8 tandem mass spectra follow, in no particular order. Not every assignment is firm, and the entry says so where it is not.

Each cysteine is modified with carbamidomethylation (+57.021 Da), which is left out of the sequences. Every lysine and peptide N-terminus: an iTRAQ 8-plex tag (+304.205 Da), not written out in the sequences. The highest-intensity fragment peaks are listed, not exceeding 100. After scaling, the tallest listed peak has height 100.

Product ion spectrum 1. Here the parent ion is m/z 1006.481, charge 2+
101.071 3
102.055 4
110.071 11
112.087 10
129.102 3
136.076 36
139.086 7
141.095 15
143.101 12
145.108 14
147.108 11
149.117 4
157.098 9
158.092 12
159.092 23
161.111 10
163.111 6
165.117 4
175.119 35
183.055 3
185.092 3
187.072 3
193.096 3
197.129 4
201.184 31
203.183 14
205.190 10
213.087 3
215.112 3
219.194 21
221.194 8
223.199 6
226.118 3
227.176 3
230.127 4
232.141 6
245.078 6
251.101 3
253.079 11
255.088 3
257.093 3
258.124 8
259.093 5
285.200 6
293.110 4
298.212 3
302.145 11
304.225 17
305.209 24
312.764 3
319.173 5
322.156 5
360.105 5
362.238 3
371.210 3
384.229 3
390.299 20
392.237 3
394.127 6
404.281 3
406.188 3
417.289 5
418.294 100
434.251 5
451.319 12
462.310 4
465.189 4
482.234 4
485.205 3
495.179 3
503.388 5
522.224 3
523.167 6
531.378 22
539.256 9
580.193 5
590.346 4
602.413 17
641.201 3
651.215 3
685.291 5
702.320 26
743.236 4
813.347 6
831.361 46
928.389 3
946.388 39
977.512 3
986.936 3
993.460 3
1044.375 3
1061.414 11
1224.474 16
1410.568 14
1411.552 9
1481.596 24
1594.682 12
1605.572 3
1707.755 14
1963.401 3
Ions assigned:
175.12	y1
232.14	y2
319.17	y3
482.23	y4
539.26	y5
702.32	y6
831.36	y7
946.39	y8
1061.41	y9
1224.47	y10
1410.57	y11
1481.60	y12
1594.68	y13
418.29	b1
531.38	b2
602.41	b3
158.09	y1-NH3
215.11	y2-NH3
302.15	y3-NH3
522.22	y5-NH3
685.29	y6-NH3
813.35	y7-H2O
928.39	y8-H2O
465.19	y8-NH3^2+
1044.38	y9-NH3
390.30	a1
503.39	a2
230.13	int(AW-CO)
245.08	int(N[+0.9840]E)
251.10	int(YS)
258.12	int(AW)
293.11	int(EY)
360.11	int(DN[+0.9840]E)
371.21	int(IAW)
523.17	int(YDN[+0.9840]E)
102.06	imm(E)
112.09	imm(R-NH3)
136.08	imm(Y)
159.09	imm(W)
Matches: {"LIAWYDN[+0.9840]EYGYSGR": "99%"}
Intensity explained: 58%; Protein: Glyceraldehyde-3-phosphate dehydrogenase (GapC1, Q9M7R4)

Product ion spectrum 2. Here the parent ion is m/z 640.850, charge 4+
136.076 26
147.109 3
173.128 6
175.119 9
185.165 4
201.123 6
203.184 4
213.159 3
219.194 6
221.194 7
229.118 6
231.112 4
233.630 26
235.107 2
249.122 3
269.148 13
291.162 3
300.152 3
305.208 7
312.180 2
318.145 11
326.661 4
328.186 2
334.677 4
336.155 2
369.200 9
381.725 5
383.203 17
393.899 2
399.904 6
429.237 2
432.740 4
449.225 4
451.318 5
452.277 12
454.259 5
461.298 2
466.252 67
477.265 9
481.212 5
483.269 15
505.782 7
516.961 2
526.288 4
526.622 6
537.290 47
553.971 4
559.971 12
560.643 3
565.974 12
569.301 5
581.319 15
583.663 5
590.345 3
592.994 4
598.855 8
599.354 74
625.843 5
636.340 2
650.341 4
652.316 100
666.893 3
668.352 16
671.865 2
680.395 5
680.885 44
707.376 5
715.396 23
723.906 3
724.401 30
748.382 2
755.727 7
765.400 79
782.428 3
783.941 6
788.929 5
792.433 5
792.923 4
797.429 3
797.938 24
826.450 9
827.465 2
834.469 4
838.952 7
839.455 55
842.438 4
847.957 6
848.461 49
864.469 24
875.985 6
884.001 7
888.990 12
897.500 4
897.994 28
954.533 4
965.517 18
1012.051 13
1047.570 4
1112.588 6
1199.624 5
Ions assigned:
175.12	y1
312.18	y2
369.20	y3
466.25	y4
233.63	y4^2+
537.29	y5
269.15	y5^2+
652.32	y6
326.66	y6^2+
383.20	y7^2+
864.47	y8
432.74	y8^2+
965.52	y9
483.27	y9^2+
1112.59	y10
1199.62	y11
452.28	b1
581.32	b2
668.35	b3
765.40	b4
599.35	b5^2+
680.89	b6^2+
724.40	b7^2+
797.94	b8^2+
848.46	b9^2+
897.99	b10^2+
954.53	b11^2+
1012.05	b12^2+
1047.57	b13^2+
449.23	y4-NH3
318.15	y6-NH3^2+
748.38	y7-NH3
650.34	b3-H2O
590.35	b5-H2O^2+
715.40	b7-H2O^2+
788.93	b8-H2O^2+
839.46	b9-H2O^2+
888.99	b10-H2O^2+
636.34	p-NH3^4+
173.13	int(TV-CO)
185.17	int(VI-CO)
201.12	int(TV)
213.16	int(VI)
229.12	int(ID)
231.11	int(FT-H2O)
235.11	int(SF)
249.12	int(FT)
328.19	int(VID)
336.16	int(SFT)
429.24	int(TVID)
136.08	imm(Y)
Matches: {"FESPKYSFTVIDAPGHR selected as M+1": "99%"}
Intensity explained: 79%; Protein: Elongation factor 1 alpha (Q5EUA2)

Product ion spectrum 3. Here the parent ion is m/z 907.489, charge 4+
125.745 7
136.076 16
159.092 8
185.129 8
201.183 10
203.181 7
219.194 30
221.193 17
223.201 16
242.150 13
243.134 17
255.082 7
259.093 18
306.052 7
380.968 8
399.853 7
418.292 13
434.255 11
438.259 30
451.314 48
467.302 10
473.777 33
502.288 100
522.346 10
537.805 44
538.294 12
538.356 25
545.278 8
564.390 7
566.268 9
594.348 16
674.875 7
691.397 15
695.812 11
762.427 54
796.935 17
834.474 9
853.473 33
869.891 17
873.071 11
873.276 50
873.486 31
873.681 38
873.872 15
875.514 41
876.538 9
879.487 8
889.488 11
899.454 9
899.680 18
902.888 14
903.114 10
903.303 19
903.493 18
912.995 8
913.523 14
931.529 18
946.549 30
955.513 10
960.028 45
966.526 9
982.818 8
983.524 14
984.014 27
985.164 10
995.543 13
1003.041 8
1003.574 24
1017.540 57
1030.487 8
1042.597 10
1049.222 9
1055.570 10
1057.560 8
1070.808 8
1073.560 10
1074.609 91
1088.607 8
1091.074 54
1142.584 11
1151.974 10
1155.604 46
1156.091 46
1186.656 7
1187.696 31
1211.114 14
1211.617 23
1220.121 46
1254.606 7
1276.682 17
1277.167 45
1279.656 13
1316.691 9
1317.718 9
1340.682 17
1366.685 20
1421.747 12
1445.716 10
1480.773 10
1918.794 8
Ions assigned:
451.31	y1
538.36	y2
913.52	y5
1142.58	y7
1279.66	y8
1366.69	y9
796.94	y11^2+
853.47	y12^2+
931.53	y14^2+
960.03	y15^2+
1017.54	y16^2+
1091.07	y17^2+
1155.60	y18^2+
1220.12	y19^2+
1276.68	y20^2+
1340.68	y22^2+
955.51	y24^3+
434.26	b1
691.40	b4
762.43	b5
875.51	b6
946.55	b7
1003.57	b8
1074.61	b9
1187.70	b10
1421.75	b25^2+
1211.11	y19-H2O^2+
1211.62	y19-NH3^2+
185.13	int(AL)
242.15	int(LGA)
243.13	int(IE)
259.09	int(EE)
Matches: {"ESLGALAGAIEEFDGGVIIISHNN[+0.9840]EFVSK selected as M+1": "50%", "ESLGALAGAIEEFDGGVIIISHN[+0.9840]NEFVSK selected as M+1": "35%"}
Protein: ABC transporter domain-containing protein (PHATRDRAFT_27838, B7G0T6)

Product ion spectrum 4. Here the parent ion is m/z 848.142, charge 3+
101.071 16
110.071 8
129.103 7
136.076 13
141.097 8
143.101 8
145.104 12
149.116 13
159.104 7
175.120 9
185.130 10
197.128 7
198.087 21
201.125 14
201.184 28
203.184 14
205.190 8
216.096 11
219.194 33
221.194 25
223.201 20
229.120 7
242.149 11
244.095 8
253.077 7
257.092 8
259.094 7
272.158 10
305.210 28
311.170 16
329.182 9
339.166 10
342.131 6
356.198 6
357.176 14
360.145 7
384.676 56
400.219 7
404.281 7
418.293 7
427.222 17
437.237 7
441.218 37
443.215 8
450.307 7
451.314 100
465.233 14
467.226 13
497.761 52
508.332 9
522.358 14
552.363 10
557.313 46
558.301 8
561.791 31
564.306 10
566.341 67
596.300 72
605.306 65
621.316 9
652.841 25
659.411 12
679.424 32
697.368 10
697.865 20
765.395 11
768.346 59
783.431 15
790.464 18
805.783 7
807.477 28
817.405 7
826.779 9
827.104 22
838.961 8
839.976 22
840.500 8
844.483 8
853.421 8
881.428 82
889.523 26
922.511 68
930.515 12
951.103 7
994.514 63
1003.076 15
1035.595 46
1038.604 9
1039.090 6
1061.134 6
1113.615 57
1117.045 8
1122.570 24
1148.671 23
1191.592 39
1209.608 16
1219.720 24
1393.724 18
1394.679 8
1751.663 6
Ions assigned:
451.31	y1
566.34	y2
679.42	y3
807.48	y4
922.51	y5
1035.60	y6
1148.67	y7
1219.72	y8
621.32	b3
768.35	b4
881.43	b5
994.51	b6
1122.57	b7
1209.61	b8
1393.72	b10
790.46	y4-NH3
930.52	b6-CH4SO
1191.59	b8-H2O
272.16	int(SIA)
311.17	int(IQS-H2O)
329.18	int(IQS)
357.18	int(LDQ)
400.22	int(QSIA)
101.07	imm(Q)
305.21	whole tag
Matches: {"SDNM[+15.9949]IIQSIALLDQLDK selected as M+1": "99%"}
Intensity explained: 41%; Protein: Nucleolar protein 56 (PTTT1_LOCUS44610, A0A8J9TDF4)

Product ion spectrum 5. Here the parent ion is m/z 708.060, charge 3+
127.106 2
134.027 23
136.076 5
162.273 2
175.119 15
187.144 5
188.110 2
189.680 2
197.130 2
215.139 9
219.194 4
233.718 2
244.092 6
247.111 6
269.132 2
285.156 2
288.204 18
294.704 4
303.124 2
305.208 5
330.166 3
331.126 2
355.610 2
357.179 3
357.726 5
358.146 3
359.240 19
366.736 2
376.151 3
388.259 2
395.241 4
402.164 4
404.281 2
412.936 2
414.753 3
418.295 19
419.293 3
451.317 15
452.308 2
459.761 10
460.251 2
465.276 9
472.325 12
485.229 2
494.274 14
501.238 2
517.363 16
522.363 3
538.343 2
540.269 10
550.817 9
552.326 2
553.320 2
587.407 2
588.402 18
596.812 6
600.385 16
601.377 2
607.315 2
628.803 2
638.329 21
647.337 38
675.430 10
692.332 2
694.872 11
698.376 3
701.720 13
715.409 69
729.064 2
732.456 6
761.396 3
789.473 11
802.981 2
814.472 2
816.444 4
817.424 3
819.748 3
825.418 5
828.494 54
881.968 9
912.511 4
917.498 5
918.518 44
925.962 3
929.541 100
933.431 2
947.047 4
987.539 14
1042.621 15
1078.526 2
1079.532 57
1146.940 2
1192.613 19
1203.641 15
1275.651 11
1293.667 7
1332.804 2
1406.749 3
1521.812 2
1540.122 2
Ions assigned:
175.12	y1
288.20	y2
359.24	y3
472.33	y4
600.39	y5
715.41	y6
828.49	y7
414.75	y7^2+
929.54	y8
465.28	y8^2+
1042.62	y9
694.87	y12^2+
418.30	b1
517.36	b2
588.40	b3
675.43	b4
732.46	b5
789.47	b6
918.52	b7
698.38	y6-NH3
912.51	y8-NH3
701.72	p-NH3^3+
187.14	int(IT-CO)
197.13	int(IT-H2O)
215.14	int(IT)
244.09	int(DQ)
330.17	int(TLD)
331.13	int(SGGE)
357.18	int(LDQ)
Matches: {"IVASGGECITLDQLALR selected as M+2": "99%"}
Intensity explained: 55%; Protein: Large ribosomal subunit protein uL15/eL18 domain-containing protein (PTTT1_LOCUS36410, A0A8J9SA13)

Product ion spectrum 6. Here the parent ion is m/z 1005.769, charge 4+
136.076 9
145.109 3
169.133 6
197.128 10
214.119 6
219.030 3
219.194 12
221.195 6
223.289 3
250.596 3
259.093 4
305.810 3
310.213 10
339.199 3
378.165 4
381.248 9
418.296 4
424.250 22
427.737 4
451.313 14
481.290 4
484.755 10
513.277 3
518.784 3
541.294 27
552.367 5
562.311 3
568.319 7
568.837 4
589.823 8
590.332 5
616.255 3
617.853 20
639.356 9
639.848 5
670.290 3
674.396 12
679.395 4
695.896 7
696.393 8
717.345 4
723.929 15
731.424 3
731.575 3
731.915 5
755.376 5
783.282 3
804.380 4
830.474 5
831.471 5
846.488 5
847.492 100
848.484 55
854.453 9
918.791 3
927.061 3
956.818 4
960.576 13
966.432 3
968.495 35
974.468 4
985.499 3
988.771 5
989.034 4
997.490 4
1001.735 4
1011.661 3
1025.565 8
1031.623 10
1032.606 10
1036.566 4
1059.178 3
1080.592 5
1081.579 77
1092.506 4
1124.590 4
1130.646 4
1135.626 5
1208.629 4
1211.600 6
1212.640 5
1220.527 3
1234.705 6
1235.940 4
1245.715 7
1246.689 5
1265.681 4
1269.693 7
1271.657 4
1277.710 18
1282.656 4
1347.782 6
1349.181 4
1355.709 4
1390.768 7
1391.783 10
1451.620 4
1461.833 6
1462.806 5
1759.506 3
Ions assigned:
451.31	y1
679.40	y3
847.49	y5
424.25	y5^2+
960.58	y6
1031.62	y7
1245.72	y9
755.38	b4
854.45	b5
968.50	b6
1081.58	b7
1277.71	b9
1390.77	b10
1461.83	b11
830.47	y5-NH3
310.21	int(IPV)
339.20	int(PLQ)
378.17	int(YVD)
381.25	int(PVIA)
136.08	imm(Y)
831.47	y5-NH3 isotope
1391.78	b10 isotope
Matches: {"EASYVNIPVIAFCDSDSPLQYVDVAIPANNK selected as M+2": "70%", "EASYVNIPVIAFCDSDSPLQ[+0.9840]YVDVAIPANNK selected as M+1": "20%"}
Deamidation and a 13C precursor both add about 1 Da.
Protein: 40S ribosomal protein SA (PTTT1_LOCUS25062, A0A8J9T479)

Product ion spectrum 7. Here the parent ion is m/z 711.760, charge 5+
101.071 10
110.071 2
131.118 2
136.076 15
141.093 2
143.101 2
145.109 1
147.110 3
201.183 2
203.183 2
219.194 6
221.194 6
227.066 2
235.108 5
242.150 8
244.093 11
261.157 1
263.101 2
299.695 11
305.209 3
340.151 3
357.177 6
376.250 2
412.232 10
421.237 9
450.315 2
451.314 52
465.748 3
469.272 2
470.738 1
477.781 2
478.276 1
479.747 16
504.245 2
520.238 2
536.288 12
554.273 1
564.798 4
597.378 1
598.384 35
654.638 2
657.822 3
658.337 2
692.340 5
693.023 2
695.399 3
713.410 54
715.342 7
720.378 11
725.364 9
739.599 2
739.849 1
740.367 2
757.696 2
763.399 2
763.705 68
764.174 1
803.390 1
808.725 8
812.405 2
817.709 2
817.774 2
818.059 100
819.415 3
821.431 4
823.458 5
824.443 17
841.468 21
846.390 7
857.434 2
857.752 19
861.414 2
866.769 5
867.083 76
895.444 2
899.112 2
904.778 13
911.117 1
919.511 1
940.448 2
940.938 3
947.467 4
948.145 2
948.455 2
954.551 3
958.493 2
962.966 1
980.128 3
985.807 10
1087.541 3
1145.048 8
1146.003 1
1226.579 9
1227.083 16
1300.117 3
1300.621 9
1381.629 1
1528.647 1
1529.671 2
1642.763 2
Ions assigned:
451.31	y1
598.38	y2
299.70	y2^2+
713.41	y3
841.47	y4
421.24	y4^2+
954.55	y5
477.78	y5^2+
376.25	b1
720.38	b5
821.43	b6
958.49	b7
479.75	b7^2+
536.29	b8^2+
564.80	b9^2+
657.82	b11^2+
715.34	b12^2+
846.39	b14^2+
654.64	b16^3+
692.34	b17^3+
1087.54	b18^2+
725.36	b18^3+
1145.05	b19^2+
763.71	b19^3+
1226.58	b20^2+
818.06	b20^3+
1300.12	b21^2+
867.08	b21^3+
904.78	b22^3+
947.47	b23^3+
985.81	b24^3+
695.40	y3-H2O
823.46	y4-H2O
824.44	y4-NH3
412.23	y4-H2O^2+
469.27	y5-NH3^2+
470.74	b7-H2O^2+
235.11	int(DF-CO)
242.15	int(LQ)
244.09	int(QD)
261.16	int(FL)
263.10	int(DF)
357.18	int(LQD)
504.25	int(FLQD)
101.07	imm(Q)
110.07	imm(H)
136.08	imm(Y)
305.21	whole tag
1227.08	b20^2+ isotope
1300.62	b21^2+ isotope
Matches: {"ATAGDTHLGGEDFDNRLVDYFLQDFK selected as M+2": "98%"}
Intensity explained: 84%; Protein: Protein heat shock protein Hsp70 (HSP70A, B7FQ84)

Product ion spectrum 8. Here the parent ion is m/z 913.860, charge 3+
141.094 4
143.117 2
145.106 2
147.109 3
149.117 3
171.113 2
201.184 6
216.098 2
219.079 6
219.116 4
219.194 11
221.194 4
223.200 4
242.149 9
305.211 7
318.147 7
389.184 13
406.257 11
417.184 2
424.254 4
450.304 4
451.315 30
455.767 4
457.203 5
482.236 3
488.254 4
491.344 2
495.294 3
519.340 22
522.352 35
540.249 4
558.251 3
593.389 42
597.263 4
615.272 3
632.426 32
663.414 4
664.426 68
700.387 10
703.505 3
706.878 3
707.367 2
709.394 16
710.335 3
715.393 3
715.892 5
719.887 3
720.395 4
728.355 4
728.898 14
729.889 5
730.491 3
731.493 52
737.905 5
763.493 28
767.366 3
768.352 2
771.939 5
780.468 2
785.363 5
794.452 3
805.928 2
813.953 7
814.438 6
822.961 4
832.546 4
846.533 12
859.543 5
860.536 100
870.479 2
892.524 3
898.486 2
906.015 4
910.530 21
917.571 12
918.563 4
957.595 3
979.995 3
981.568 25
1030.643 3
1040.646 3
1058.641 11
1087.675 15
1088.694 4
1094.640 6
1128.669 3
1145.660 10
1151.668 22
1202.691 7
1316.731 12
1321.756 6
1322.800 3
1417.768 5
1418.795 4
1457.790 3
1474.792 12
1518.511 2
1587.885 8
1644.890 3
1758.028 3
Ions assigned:
451.32	y1
522.35	y2
593.39	y3
664.43	y4
763.49	y5
910.53	y6
455.77	y6^2+
981.57	y7
1094.64	y8
1151.67	y9
1321.76	y11
406.26	b1
519.34	b2
632.43	b3
731.49	b4
860.54	b5
957.60	b6
1058.64	b7
1145.66	b8
1202.69	b9
1316.73	b10
1417.77	b11
1474.79	b12
1587.89	b13
1644.89	b14
846.53	y6-CH4SO
917.57	y7-CH4SO
1087.68	y9-CH4SO
1457.79	b12-NH3
491.34	a2
1030.64	a7
143.12	int(GI-CO)
171.11	int(GI)
216.10	int(NT)
219.08	int(AM[+15.9949])
242.15	int(GLA)
318.15	int(AM[+15.9949]V)
389.18	int(GLAM[+15.9949])
457.20	int(PTSGN)
558.25	int(PTSGNT)
305.21	whole tag
Matches: {"TILVEPTSGNTGIGLAM[+15.9949]VAAAK selected as M+1": "99%"}
Intensity explained: 74%; Protein: Tryptophan synthase beta chain-like PALP domain-containing protein (PTTT1_LOCUS30265, A0A8J9T8I4)

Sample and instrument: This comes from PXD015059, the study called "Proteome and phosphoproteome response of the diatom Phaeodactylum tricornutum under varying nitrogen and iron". The sample was sourced from Phaeodactylum tricornutum. The proteins had been digested by trypsin. Instrument of acquisition: LTQ Orbitrap Velos.